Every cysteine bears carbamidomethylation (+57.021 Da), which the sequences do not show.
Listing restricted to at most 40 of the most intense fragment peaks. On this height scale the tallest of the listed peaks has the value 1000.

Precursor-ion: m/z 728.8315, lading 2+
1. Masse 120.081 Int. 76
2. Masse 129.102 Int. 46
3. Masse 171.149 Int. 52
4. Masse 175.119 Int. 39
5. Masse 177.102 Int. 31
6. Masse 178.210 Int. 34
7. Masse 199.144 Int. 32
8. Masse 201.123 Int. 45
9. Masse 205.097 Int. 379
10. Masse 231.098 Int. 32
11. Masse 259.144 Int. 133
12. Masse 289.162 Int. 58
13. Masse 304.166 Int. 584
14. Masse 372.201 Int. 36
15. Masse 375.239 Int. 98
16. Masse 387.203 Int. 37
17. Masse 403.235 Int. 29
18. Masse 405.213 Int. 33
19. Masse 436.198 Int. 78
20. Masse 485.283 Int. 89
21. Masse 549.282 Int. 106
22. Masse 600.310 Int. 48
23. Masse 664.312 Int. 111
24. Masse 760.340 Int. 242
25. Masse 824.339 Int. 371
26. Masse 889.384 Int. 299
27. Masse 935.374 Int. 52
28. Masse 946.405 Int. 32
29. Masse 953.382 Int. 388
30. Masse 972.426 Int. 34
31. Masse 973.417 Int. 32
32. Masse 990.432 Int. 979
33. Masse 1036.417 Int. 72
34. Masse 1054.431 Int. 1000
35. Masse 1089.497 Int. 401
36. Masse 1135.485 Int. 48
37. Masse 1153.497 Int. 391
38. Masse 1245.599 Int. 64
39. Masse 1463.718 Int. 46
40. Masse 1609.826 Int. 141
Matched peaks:
- 175.119: y1
- 289.162: y2
- 436.198: y3
- 549.282: y4
- 664.312: y5
- 824.339: y6
- 953.382: y7
- 1054.431: y8
- 1153.497: y9
- 205.097: b2
- 304.166: b3
- 403.235: b4
- 372.201: y3-CH4SO
- 485.283: y4-CH4SO
- 600.310: y5-CH4SO
- 760.340: y6-CH4SO
- 889.384: y7-CH4SO
- 935.374: y7-H2O
- 990.432: y8-CH4SO
- 1036.417: y8-H2O
- 1089.497: y9-CH4SO
- 1135.485: y9-H2O
- 177.102: a2
- 375.239: a4
- 171.149: internal VV-CO
- 199.144: internal VV
- 201.123: internal VT
- 231.098: internal TE
- 120.081: imm F
Ranking:
* FGVVTECDIM[Oxidation]NR [confident]
PTMs: oxidation on M10 | Calculated mass: 1455.6486 Da | Bonds covered: 10 of 11 | Observed mass: 1455.648 Da

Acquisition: Organisms in this study: Spodoptera frugiperda and Trichoplusia ni. The sample: strain: High Five; material: cells; extract: tryptic peptides, high pH reversed-phase prefractionated; method: MaxQuant Andromeda peak list, HCD FTMS. Protein digestion was performed with trypsin. The software merged each recognised isotope cluster into one peak at charge 1.